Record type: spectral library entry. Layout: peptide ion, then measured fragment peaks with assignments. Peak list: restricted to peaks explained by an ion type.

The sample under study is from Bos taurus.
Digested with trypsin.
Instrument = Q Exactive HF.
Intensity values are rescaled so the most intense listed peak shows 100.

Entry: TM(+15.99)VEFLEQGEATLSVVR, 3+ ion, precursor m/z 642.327
173.127 39 int LS-CO
175.119 54 y_1
201.122 38 int LS
249.091 25 b_2
460.286 100 y_4
573.373 54 y_5
624.265 51 b_5
674.417 74 y_6
745.454 81 y_7
931.517 98 y_9
Posterior probability: 99%